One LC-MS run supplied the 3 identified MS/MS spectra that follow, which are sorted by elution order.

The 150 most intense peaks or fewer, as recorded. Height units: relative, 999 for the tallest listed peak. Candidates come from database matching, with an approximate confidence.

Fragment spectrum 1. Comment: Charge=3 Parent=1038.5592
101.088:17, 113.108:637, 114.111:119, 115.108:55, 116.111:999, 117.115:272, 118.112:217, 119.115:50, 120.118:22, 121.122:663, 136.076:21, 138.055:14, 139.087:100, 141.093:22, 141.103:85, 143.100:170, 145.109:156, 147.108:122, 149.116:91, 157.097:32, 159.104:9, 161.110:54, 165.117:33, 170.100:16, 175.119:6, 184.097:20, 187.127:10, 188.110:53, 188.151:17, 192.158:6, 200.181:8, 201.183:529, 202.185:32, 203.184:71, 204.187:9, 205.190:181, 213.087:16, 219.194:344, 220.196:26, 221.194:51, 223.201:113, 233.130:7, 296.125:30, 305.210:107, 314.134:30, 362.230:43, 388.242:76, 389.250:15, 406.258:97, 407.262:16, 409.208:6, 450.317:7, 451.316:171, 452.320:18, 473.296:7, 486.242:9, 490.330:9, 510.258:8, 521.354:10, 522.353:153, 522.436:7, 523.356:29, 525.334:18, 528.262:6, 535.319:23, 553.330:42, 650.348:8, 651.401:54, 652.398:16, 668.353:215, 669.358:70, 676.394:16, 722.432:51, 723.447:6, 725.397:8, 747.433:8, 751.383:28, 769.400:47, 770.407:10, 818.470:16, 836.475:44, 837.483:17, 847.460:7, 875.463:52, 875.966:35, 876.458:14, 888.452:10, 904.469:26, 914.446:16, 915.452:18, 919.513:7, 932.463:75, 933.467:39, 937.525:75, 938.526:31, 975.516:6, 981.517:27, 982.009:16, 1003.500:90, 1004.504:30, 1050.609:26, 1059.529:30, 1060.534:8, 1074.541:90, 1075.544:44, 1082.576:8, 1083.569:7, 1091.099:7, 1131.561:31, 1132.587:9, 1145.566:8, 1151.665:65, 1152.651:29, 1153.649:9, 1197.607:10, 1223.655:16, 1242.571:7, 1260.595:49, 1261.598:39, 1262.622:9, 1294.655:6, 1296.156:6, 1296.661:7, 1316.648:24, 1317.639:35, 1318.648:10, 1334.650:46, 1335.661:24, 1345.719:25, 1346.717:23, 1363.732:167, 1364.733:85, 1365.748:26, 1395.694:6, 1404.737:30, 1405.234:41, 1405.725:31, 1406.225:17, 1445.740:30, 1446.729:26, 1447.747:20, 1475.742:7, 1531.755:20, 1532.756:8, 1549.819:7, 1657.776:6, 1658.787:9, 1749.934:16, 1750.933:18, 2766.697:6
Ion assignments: [(113.108, "reporter"), (114.111, "reporter"), (115.108, "reporter"), (116.111, "reporter"), (117.115, "reporter"), (118.112, "reporter"), (119.115, "reporter"), (120.118, "reporter"), (121.122, "reporter"), (136.076, "imm Y"), (296.125, "internal PDT-H2O"), (305.210, "intact tag"), (314.134, "internal PDT"), (406.258, "b1+"), (407.262, "b1+ isotope"), (451.316, "y1+"), (452.320, "y1+ isotope"), (522.353, "y2+"), (523.356, "y2+ isotope"), (525.334, "a2+"), (528.262, "internal PDTLT"), (535.319, "b2-H2O+"), (553.330, "b2+"), (650.348, "b3-H2O+"), (651.401, "y3+"), (652.398, "y3+ isotope"), (668.353, "b3+"), (669.358, "b3+ isotope"), (676.394, "internal GEGK[iTRAQ8plex]"), (722.432, "y4+"), (751.383, "b4-H2O+"), (769.400, "b4+"), (770.407, "b4+ isotope"), (818.470, "y5-H2O+"), (836.475, "y5+"), (837.483, "y5+ isotope"), (875.463, "b11++"), (875.966, "b11++ isotope"), (904.469, "a5+"), (914.446, "b5-H2O+"), (915.452, "b5-H2O+ isotope"), (919.513, "y6-H2O+"), (932.463, "b5+"), (933.467, "b5+ isotope"), (937.525, "y6+"), (938.526, "y6+ isotope"), (981.517, "b13++"), (1003.500, "b6+"), (1004.504, "b6+ isotope"), (1050.609, "y7+"), (1074.541, "b7+"), (1075.544, "b7+ isotope"), (1082.576, "y16-NH3++"), (1091.099, "y16++"), (1131.561, "b8+"), (1151.665, "y8+"), (1260.595, "b9+"), (1261.598, "b9+ isotope"), (1296.156, "b19++"), (1296.661, "b19++ isotope"), (1317.639, "b10+"), (1318.648, "b10+ isotope"), (1345.719, "y10-H2O+"), (1346.717, "y10-H2O+ isotope"), (1363.732, "y10+"), (1364.733, "y10+ isotope"), (1365.748, "y10+ 2nd isotope"), (1749.934, "b11+"), (1750.933, "b11+ isotope")]
Top hit: [iTRAQ8plex]-TFDTYAAGEGK[iTRAQ8plex]PDTLTNAEAK[iTRAQ8plex] isolated at M+1 [99%]
Modified residues: an iTRAQ 8-plex tag on the N-terminus, an iTRAQ 8-plex tag on K11 and an iTRAQ 8-plex tag on K21

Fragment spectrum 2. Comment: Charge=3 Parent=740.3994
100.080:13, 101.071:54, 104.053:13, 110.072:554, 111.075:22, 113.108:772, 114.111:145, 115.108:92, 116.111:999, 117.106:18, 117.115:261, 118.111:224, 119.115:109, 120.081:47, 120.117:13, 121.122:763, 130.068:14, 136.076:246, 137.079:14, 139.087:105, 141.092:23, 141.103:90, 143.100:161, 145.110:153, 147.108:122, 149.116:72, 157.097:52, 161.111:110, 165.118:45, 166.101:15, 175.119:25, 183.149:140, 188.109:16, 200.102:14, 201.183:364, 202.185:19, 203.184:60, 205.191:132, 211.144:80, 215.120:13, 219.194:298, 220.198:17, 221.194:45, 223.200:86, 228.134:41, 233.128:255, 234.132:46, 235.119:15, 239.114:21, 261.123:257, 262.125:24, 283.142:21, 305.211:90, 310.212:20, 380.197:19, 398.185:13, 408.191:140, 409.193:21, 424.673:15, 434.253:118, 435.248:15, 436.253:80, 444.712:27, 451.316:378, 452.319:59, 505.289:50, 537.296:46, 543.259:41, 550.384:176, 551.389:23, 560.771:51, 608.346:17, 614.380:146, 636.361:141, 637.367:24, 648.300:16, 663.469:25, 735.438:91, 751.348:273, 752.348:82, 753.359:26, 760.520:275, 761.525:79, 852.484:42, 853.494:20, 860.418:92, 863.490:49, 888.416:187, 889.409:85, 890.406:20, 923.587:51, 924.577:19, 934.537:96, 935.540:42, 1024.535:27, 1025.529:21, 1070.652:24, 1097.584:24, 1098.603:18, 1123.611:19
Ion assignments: [(104.053, "imm M"), (110.072, "imm H"), (111.075, "imm H isotope"), (113.108, "reporter"), (114.111, "reporter"), (115.108, "reporter"), (116.111, "reporter"), (117.106, "reporter"), (117.115, "reporter"), (118.111, "reporter"), (119.115, "reporter"), (120.117, "reporter"), (121.122, "reporter"), (136.076, "imm Y"), (137.079, "imm Y isotope"), (305.211, "intact tag"), (310.212, "internal PIV"), (408.191, "internal PYF"), (409.193, "internal PYF isotope"), (434.253, "b1+"), (444.712, "b5++"), (451.316, "y1+"), (452.319, "y1+ isotope"), (505.289, "b2+"), (550.384, "y2+"), (551.389, "y2+ isotope"), (648.300, "b8++"), (663.469, "y3+"), (760.520, "y4+"), (761.525, "y4+ isotope"), (860.418, "a5+"), (888.416, "b5+"), (923.587, "y5+"), (1070.652, "y6+")]
Top hit: [iTRAQ8plex]-EAMDHPYFYPIVK[iTRAQ8plex] isolated at M+1 [99%]
Modified residues: an iTRAQ 8-plex tag on the N-terminus and an iTRAQ 8-plex tag on K13

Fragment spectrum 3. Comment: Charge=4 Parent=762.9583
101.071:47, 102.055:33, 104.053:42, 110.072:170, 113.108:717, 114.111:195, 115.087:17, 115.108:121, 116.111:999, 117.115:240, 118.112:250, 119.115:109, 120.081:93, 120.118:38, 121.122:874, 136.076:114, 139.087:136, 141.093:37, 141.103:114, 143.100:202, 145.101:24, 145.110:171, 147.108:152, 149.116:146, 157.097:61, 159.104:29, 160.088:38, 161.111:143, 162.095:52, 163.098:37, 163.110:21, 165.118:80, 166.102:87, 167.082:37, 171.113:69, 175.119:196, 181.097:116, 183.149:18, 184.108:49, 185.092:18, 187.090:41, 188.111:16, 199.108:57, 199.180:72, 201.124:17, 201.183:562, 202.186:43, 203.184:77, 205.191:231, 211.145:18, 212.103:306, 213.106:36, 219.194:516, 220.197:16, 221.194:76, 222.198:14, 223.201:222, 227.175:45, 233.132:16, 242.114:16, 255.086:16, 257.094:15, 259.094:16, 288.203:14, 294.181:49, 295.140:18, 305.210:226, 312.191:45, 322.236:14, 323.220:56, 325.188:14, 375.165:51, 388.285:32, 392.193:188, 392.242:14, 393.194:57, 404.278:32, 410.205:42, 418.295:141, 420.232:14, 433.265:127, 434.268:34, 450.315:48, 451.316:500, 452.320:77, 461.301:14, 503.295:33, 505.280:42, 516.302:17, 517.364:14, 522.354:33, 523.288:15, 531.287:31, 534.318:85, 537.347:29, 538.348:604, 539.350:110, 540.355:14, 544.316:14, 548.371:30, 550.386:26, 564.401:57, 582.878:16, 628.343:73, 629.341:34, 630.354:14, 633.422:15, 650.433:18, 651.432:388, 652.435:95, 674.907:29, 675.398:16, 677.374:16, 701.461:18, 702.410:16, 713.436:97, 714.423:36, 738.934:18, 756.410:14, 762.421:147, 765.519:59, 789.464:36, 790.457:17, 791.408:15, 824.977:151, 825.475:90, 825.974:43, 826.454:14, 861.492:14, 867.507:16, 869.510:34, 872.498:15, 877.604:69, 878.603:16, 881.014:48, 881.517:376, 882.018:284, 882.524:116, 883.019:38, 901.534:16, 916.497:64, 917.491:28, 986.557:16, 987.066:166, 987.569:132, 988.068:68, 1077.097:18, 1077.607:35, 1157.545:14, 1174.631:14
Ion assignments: [(101.071, "imm Q"), (113.108, "reporter"), (114.111, "reporter"), (115.108, "reporter"), (116.111, "reporter"), (117.115, "reporter"), (118.112, "reporter"), (119.115, "reporter"), (120.118, "reporter"), (121.122, "reporter"), (294.181, "internal PTL-H2O"), (305.210, "intact tag"), (312.191, "internal PTL"), (325.188, "internal LPN"), (410.205, "internal PNPT"), (433.265, "b1+"), (434.268, "b1+ isotope"), (451.316, "y1+"), (452.320, "y1+ isotope"), (516.302, "b2-H2O+"), (523.288, "internal PNPTL"), (534.318, "b2+"), (538.348, "y2+"), (539.350, "y2+ isotope"), (540.355, "y2+ 2nd isotope"), (633.422, "y3-H2O+"), (651.432, "y3+"), (652.435, "y3+ isotope"), (674.907, "b7++"), (702.410, "b4+"), (738.934, "b8++"), (789.464, "b9++"), (824.977, "b10++"), (825.475, "b10++ isotope"), (825.974, "b10++ 2nd isotope"), (877.604, "y5+"), (878.603, "y5+ isotope"), (881.517, "b11++"), (882.018, "b11++ isotope"), (882.524, "b11++ 2nd isotope"), (883.019, "b11++ 3rd isotope"), (916.497, "b6+"), (987.066, "b13++"), (987.569, "b13++ isotope"), (988.068, "b13++ 2nd isotope"), (1077.097, "b15-H2O++"), (1077.607, "b15-NH3++")]
Top hit: [iTRAQ8plex]-QTPAVDK[iTRAQ8plex]QTALPNPTLILSK[iTRAQ8plex] isolated at M+1 [85%] / [iTRAQ8plex]-QTPAVDK[iTRAQ8plex]QTALPN[Deamidated]PTLILSK[iTRAQ8plex] [10%]
Modified residues: an iTRAQ 8-plex tag on the N-terminus, an iTRAQ 8-plex tag on K7 and an iTRAQ 8-plex tag on K20

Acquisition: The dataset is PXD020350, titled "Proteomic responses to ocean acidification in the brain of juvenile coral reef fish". The biological source of the sample is Acanthochromis polyacanthus. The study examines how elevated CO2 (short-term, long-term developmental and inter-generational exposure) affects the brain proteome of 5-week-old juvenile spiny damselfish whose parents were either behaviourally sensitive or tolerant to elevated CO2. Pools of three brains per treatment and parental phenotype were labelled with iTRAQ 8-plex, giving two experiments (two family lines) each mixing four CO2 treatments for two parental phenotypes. Sample conditions: material: whole brain; time: juvenile, 5 weeks old; extract: protein, tryptic peptides, SCX fractionated; mixed channels: control and elevated CO2 (short-term, long-term, inter-generational) for sensitive and tolerant parental phenotypes. Protease for the digest: trypsin. MS instrument: Q Exactive HF.